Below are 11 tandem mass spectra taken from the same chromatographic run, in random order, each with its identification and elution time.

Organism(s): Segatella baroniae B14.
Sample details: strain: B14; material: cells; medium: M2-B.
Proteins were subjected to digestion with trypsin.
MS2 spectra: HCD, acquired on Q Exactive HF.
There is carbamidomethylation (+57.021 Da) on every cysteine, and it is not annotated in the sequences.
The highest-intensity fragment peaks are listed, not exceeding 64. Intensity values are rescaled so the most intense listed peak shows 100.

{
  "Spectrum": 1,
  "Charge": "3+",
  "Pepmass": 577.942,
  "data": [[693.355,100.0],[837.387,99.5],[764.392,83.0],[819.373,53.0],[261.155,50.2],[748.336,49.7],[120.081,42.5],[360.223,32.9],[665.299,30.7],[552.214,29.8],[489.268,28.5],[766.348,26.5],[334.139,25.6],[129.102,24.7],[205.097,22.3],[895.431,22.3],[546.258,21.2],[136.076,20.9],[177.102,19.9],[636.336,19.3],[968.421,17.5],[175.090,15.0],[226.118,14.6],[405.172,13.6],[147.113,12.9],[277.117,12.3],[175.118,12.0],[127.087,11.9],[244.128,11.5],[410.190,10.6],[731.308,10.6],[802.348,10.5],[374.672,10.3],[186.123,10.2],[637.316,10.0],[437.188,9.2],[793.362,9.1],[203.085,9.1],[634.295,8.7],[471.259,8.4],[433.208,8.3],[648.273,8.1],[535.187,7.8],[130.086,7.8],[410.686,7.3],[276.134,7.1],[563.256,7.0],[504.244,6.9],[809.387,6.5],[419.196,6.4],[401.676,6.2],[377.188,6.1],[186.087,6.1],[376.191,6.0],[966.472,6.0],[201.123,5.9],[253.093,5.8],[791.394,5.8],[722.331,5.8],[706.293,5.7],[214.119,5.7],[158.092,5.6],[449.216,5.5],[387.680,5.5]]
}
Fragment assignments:
147.113: y1
261.155: y2
360.223: y3
489.268: y4
636.336: y5
693.355: y6
764.392: y7
895.431: y8
966.472: y9
809.387: y15^2+
186.087: b2
437.188: b4
552.214: b5
665.299: b6
766.348: b7
837.387: b8
419.196: b8^2+
968.421: b9
793.362: b15^2+
129.102: y1-H2O
130.086: y1-NH3
244.128: y2-NH3
471.259: y4-H2O
535.187: b5-NH3
648.273: b6-NH3
748.336: b7-H2O
374.672: b7-H2O^2+
819.373: b8-H2O
410.190: b8-H2O^2+
410.686: b8-NH3^2+
158.092: a2
175.090: int(AM-CO)
177.102: int(GF-CO)
186.123: int(VN-CO)
203.085: int(AM)
205.097: int(GF)
214.119: int(VN)
253.093: int(HD)
276.134: int(AGF)
277.117: int(FE)
334.139: int(GFE)
433.208: int(GFEV)
120.081: Imm-F
ID: NANHDLTAMAGFEVNK (confidence 99%)
RT: 57.1 min

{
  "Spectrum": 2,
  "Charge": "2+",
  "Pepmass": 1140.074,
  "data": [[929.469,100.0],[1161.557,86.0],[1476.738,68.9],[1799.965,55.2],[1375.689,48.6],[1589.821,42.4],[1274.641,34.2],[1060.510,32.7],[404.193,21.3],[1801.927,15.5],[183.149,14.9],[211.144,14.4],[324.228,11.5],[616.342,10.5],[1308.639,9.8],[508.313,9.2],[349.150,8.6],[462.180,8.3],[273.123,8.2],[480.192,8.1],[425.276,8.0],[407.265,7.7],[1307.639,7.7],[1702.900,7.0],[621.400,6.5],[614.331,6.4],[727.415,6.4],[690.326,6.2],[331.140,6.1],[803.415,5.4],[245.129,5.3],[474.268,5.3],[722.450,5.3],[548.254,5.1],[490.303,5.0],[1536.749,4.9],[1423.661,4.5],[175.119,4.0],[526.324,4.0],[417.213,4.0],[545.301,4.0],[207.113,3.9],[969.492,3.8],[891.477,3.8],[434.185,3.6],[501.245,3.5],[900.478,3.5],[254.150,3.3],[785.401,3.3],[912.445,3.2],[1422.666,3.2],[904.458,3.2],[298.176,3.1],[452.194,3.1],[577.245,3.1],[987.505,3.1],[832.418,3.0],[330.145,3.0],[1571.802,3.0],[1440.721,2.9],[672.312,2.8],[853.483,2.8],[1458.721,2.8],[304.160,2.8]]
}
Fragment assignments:
175.119: y1
304.160: y2
474.268: y4
545.301: y5
616.342: y6
832.418: y8
929.469: y9
1060.510: y10
1161.557: y11
1274.641: y12
1375.689: y13
1476.738: y14
1589.821: y15
1702.900: y16
1799.965: y17
900.478: y17^2+
349.150: b4
480.192: b5
577.245: b6
690.326: b7
803.415: b8
904.458: b9
912.445: y9-NH3
1458.721: y14-H2O
1571.802: y15-H2O
891.477: y17-H2O^2+
331.140: b4-H2O
462.180: b5-H2O
672.312: b7-H2O
785.401: b8-H2O
987.505: b10-H2O
207.113: a2
452.194: a5
183.149: int(PI-CO)
211.144: int(PI)
324.228: int(PIL)
425.276: int(PILT)
526.324: int(PILTT)
ID: SFGGMPILTTITMPSEAAGIER (confidence 99%)
RT: 83.7 min

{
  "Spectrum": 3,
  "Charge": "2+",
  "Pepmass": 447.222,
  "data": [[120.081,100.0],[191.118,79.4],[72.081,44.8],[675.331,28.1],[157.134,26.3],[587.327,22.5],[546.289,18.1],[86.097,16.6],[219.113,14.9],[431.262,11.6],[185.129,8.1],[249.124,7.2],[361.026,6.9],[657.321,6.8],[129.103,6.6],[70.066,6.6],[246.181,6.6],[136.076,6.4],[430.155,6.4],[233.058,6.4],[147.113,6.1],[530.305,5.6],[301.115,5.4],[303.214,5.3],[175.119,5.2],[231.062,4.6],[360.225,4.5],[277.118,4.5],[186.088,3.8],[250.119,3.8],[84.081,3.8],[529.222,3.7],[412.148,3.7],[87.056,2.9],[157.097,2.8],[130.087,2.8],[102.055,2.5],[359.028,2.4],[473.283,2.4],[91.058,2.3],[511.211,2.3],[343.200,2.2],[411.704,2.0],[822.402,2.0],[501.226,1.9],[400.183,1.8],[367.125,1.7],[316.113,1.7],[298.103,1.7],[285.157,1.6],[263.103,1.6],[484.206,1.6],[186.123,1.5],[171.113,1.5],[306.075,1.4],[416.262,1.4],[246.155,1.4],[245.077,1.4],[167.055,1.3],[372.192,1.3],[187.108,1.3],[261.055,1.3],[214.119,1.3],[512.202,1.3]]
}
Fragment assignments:
147.113: y1
246.181: y2
360.225: y3
431.262: y4
546.289: y5
675.331: y6
822.402: y7
411.704: y7^2+
219.113: b2
129.103: y1-H2O
130.087: y1-NH3
343.200: y3-NH3
657.321: y6-H2O
191.118: a2
186.088: int(AN)
186.123: int(NV-CO)
214.119: int(NV)
245.077: int(ED)
249.124: int(FE-CO)
277.118: int(FE)
285.157: int(ANV)
298.103: int(EDA-H2O)
301.115: int(DAN)
316.113: int(EDA)
400.183: int(DANV)
430.155: int(EDAN)
72.081: Imm-V
84.081: Imm-K-NH3
87.056: Imm-N
102.055: Imm-E
120.081: Imm-F
ID: AFEDANVK (confidence 99%)
RT: 33.2 min

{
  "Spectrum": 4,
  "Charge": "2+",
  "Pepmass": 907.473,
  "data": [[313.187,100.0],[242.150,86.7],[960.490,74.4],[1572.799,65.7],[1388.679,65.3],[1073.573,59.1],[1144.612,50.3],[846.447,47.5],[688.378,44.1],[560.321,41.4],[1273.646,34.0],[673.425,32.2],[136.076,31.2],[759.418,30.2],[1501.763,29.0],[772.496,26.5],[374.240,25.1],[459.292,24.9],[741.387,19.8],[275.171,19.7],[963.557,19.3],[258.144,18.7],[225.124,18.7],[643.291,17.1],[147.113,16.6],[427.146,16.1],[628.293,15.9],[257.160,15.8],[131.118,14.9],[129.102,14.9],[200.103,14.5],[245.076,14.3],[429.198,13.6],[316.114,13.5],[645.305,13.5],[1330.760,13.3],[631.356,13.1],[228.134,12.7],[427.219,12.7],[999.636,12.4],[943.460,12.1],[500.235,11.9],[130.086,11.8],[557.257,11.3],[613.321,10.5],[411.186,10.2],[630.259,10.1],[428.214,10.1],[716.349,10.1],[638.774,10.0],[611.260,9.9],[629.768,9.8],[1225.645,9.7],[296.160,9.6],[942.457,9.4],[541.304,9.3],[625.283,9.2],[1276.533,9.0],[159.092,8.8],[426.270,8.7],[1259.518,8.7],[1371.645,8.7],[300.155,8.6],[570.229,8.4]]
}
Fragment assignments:
147.113: y1
275.171: y2
374.240: y3
560.321: y4
631.356: y5
688.378: y6
759.418: y7
846.447: y8
960.490: y9
1073.573: y10
1144.612: y11
1273.646: y12
1388.679: y13
1501.763: y14
1572.799: y15
242.150: b2
313.187: b3
426.270: b4
541.304: b5
129.102: y1-H2O
130.086: y1-NH3
257.160: y2-H2O
258.144: y2-NH3
943.460: y9-NH3
1371.645: y13-NH3
225.124: b2-NH3
296.160: b3-NH3
200.103: int(QA)
228.134: int(LN)
245.076: int(DE)
300.155: int(ALD)
316.114: int(DEA)
428.214: int(QALD)
429.198: int(ALDE)
159.092: Imm-W
ID: IQALDEALNSAGAWVQK (confidence 99%)
RT: 76.8 min

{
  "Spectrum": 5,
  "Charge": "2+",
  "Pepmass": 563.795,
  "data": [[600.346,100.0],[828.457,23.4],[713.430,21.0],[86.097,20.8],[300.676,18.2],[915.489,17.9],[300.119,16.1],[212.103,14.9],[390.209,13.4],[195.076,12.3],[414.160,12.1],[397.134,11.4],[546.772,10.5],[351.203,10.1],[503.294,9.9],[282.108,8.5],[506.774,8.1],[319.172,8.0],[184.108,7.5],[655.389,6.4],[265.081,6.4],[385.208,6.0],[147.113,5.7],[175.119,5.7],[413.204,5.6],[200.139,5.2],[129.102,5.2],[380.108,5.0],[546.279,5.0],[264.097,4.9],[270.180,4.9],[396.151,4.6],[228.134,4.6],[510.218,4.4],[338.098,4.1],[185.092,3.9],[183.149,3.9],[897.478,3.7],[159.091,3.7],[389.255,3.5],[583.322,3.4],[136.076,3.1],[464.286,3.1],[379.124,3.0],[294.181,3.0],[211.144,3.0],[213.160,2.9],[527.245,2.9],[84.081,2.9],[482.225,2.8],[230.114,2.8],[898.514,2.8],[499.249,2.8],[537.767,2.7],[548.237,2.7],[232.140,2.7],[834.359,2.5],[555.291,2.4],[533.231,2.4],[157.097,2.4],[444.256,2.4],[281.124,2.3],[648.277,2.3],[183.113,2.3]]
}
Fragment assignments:
175.119: y1
232.140: y2
319.172: y3
390.209: y4
503.294: y5
600.346: y6
300.676: y6^2+
713.430: y7
828.457: y8
915.489: y9
506.774: y10^2+
212.103: b2
414.160: b4
527.245: b5
583.322: y6-NH3
897.478: y9-H2O
195.076: b2-NH3
281.124: b3-H2O
282.108: b3-NH3
396.151: b4-H2O
397.134: b4-NH3
510.218: b5-NH3
184.108: a2
499.249: a5
157.097: int(PS-CO)
183.149: int(LP-CO)
185.092: int(PS)
211.144: int(LP)
300.119: int(PSD)
413.204: int(PSDL)
86.097: Imm-L/I
ID: NPSDLPLASGR (confidence 99%)
RT: 46.8 min

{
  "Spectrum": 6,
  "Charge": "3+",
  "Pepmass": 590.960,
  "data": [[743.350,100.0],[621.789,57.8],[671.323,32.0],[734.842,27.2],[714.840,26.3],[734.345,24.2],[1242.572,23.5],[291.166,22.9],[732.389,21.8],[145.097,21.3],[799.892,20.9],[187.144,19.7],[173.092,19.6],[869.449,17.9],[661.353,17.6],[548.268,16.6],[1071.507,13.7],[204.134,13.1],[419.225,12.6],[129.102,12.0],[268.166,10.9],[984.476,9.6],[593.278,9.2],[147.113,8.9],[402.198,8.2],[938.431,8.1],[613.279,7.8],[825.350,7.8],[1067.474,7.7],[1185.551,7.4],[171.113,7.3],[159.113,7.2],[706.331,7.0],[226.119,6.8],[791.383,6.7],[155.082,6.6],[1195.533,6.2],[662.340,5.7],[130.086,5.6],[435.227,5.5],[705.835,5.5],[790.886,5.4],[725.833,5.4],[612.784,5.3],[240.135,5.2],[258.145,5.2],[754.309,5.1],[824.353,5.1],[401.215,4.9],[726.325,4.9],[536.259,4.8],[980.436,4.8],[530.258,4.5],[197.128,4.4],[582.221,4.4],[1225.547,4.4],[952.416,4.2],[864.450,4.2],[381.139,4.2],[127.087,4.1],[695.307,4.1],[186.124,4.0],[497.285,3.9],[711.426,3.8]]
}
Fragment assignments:
147.113: y1
204.134: y2
291.166: y3
419.225: y4
548.268: y5
661.353: y6
732.389: y7
869.449: y8
435.227: y8^2+
984.476: y9
1071.507: y10
536.259: y10^2+
1185.551: y11
593.278: y11^2+
1242.572: y12
621.789: y12^2+
671.323: y13^2+
714.840: y14^2+
743.350: y15^2+
799.892: y16^2+
173.092: b2
129.102: y1-H2O
130.086: y1-NH3
186.124: y2-H2O
401.215: y4-H2O
402.198: y4-NH3
530.258: y5-H2O
1225.547: y12-NH3
612.784: y12-H2O^2+
613.279: y12-NH3^2+
705.835: y14-H2O^2+
706.331: y14-NH3^2+
734.345: y15-H2O^2+
734.842: y15-NH3^2+
790.886: y16-H2O^2+
791.383: y16-NH3^2+
155.082: b2-H2O
268.166: b3-H2O
145.097: a2
171.113: int(IG)
240.135: int(IGS-H2O)
258.145: int(IGS)
ID: ATIGSVGNSDHALEQSGK (confidence 99%)
RT: 39.6 min

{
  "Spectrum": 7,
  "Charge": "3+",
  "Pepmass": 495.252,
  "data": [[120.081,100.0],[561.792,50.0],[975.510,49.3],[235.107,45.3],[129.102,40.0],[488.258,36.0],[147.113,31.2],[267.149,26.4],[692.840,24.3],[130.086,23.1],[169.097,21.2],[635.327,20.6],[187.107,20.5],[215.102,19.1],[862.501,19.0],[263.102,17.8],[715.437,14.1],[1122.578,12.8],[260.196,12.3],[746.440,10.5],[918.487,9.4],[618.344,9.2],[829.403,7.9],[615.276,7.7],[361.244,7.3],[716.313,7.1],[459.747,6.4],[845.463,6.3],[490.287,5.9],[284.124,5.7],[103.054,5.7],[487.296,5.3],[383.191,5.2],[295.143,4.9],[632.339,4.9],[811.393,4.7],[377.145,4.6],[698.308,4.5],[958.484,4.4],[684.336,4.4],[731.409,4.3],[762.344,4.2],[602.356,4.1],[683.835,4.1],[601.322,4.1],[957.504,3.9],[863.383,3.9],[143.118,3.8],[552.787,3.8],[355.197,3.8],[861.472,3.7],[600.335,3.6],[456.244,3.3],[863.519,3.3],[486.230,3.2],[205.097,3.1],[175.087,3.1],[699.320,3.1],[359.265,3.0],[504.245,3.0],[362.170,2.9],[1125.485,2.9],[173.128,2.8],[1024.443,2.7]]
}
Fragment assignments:
147.113: y1
260.196: y2
361.244: y3
490.287: y4
618.344: y5
746.440: y6
861.472: y7
918.487: y8
459.747: y8^2+
975.510: y9
488.258: y9^2+
1122.578: y10
561.792: y10^2+
635.327: y11^2+
692.840: y12^2+
215.102: b2
362.170: b3
129.102: y1-H2O
130.086: y1-NH3
600.335: y5-H2O
601.322: y5-NH3
957.504: y9-H2O
958.484: y9-NH3
552.787: y10-H2O^2+
683.835: y12-H2O^2+
187.107: a2
205.097: int(FG)
235.107: int(DF-CO)
263.102: int(DF)
267.149: int(FF-CO)
295.143: int(FF)
377.145: int(FGGD)
120.081: Imm-F
684.336: y12-H2O^2+ M+1
ID: VDFFGGDKQETIK (confidence 99%)
Another precursor seems to contribute: KFLQDVLK [z=2] - y3 359.265, b5 632.339, y6 715.437, b6 731.409, y7 862.501
RT: 54.2 min

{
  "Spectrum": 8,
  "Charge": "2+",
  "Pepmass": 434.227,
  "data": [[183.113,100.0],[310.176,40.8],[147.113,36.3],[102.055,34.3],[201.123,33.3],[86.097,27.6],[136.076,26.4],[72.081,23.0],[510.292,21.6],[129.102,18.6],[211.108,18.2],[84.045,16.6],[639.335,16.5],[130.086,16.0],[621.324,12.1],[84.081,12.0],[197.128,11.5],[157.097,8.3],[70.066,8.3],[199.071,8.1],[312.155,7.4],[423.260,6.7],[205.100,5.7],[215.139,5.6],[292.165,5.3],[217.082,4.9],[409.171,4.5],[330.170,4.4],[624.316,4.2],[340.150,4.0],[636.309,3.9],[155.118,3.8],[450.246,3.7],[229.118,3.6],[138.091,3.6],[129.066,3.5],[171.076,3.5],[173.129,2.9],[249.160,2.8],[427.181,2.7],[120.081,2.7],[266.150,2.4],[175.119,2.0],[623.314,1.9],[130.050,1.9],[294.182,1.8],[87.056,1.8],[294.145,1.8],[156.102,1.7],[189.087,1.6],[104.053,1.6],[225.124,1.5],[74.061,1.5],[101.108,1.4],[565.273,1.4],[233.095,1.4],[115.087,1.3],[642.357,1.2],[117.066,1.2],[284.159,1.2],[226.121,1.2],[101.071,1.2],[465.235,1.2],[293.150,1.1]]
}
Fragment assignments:
147.113: y1
310.176: y2
423.260: y3
510.292: y4
639.335: y5
229.118: b2
129.102: y1-H2O
130.086: y1-NH3
292.165: y2-H2O
293.150: y2-NH3
621.324: y5-H2O
211.108: b2-H2O
340.150: b3-H2O
427.181: b4-H2O
102.055: a1
201.123: a2
189.087: int(ES-CO)
199.071: int(ES-H2O)
217.082: int(ES)
72.081: Imm-V
84.045: Imm-E-H2O
84.081: Imm-K-NH3
86.097: Imm-L/I
101.108: Imm-K
136.076: Imm-Y
ID: EVESLYK (confidence 99%)
RT: 38.5 min

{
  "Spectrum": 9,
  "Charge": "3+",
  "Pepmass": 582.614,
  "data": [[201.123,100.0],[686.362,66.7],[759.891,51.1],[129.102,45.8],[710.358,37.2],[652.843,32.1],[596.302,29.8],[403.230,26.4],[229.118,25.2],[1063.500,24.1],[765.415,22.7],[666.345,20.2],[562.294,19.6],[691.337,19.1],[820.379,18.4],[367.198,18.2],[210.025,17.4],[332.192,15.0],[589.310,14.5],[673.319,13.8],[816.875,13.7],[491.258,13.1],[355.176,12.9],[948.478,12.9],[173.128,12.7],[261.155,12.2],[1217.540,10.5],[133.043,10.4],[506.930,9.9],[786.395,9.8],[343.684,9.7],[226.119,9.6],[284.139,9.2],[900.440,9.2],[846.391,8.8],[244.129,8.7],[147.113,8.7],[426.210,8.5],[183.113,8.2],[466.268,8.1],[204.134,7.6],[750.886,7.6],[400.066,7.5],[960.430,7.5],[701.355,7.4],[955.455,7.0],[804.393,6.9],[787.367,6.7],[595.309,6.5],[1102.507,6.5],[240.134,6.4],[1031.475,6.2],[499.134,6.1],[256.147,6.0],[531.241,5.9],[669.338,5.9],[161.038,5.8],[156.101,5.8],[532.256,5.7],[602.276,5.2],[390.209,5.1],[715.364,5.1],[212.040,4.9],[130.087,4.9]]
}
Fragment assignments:
147.113: y1
261.155: y2
332.192: y3
403.230: y4
589.310: y5
686.362: y6
343.684: y6^2+
846.391: y7
960.430: y8
1031.475: y9
1102.507: y10
1217.540: y11
673.319: y12^2+
816.875: y15^2+
201.123: b2
715.364: b7
786.395: b8
900.440: b9
129.102: y1-H2O
130.087: y1-NH3
244.129: y2-NH3
669.338: y6-NH3
183.113: b2-H2O
256.147: b5-H2O^2+
173.128: a2
284.139: int(PW)
355.176: int(PWA)
133.043: Imm-C(cam)
ID: ISAEKDAANCPWAANK (confidence 99%)
Another precursor seems to contribute: DIVDIKDKEEATTNR [z=3] - b2 229.118, y3 390.209, y4 491.258, y5 562.294, y6 691.337, y7 820.379, y8 948.478, y9 1063.500
RT: 42.0 min

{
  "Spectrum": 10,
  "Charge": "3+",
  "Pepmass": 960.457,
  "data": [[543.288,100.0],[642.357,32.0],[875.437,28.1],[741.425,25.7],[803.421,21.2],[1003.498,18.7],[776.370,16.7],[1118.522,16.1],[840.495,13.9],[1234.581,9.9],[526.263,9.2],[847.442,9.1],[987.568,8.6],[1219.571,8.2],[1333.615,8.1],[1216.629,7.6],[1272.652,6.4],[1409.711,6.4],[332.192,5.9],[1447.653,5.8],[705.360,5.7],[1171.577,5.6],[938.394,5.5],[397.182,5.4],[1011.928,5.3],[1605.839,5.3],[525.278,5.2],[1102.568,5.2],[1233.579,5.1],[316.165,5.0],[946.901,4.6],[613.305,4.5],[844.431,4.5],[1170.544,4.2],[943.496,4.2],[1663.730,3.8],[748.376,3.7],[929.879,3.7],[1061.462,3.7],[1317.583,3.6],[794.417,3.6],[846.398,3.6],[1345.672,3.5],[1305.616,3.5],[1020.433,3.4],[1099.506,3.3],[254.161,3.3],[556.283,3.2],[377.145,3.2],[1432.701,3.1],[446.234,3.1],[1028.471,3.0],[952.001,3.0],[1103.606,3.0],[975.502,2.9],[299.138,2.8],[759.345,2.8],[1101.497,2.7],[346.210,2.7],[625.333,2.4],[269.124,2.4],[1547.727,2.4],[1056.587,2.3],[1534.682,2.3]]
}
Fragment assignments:
332.192: y3
446.234: y4
543.288: y5
642.357: y6
741.425: y7
840.495: y8
987.568: y9
1216.629: y11
1345.672: y12
1432.701: y13
254.161: b2
556.283: b5
613.305: b6
776.370: b7
875.437: b8
1003.498: b9
1118.522: b10
1219.571: b11
1333.615: b12
1447.653: b13
1534.682: b14
1663.730: b15
946.901: b17^2+
1020.433: b18^2+
526.263: y5-NH3
625.333: y6-NH3
759.345: b7-NH3
1101.497: b10-NH3
938.394: b17-NH3^2+
1011.928: b18-NH3^2+
1061.462: b19-NH3^2+
748.376: a7
847.442: a8
975.502: a9
1305.616: a12
269.124: int(PNG)
346.210: int(FVV)
377.145: int(NDF)
397.182: int(PNGQ)
ID: RPTSNGYVQDTNNSENDFVVVPNGQK (confidence 99%)
RT: 53.4 min

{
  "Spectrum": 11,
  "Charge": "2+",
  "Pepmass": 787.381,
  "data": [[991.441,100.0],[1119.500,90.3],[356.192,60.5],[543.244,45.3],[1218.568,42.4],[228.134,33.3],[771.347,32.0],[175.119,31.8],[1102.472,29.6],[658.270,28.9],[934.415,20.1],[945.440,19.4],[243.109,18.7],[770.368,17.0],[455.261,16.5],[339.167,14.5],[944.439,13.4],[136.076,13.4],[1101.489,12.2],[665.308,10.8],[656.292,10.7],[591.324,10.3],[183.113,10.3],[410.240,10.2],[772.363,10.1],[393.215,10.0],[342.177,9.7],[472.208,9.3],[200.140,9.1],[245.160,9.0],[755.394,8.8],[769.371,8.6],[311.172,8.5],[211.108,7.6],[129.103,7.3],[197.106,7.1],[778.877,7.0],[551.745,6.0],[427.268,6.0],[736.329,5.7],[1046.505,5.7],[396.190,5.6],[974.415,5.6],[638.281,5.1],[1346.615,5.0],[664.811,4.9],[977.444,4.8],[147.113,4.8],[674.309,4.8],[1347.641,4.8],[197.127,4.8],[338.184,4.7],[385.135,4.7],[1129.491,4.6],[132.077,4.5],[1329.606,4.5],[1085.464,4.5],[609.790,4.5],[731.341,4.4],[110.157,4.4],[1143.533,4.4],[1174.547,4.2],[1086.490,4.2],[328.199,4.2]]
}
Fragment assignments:
175.119: y1
472.208: y3
543.244: y4
658.270: y5
934.415: y7
991.441: y8
1119.500: y9
1218.568: y10
609.790: y10^2+
1346.615: y11
228.134: b2
356.192: b3
455.261: b4
974.415: y8-NH3
1101.489: y9-H2O
1102.472: y9-NH3
551.745: y9-NH3^2+
1329.606: y11-NH3
664.811: y11-H2O^2+
665.308: y11-NH3^2+
211.108: b2-NH3
338.184: b3-H2O
339.167: b3-NH3
200.140: a2
328.199: a3
427.268: a4
243.109: int(NQ)
342.177: int(NQV)
136.076: Imm-Y
ID: LNQVQGYIDACHR (confidence 99%)
RT: 47.7 min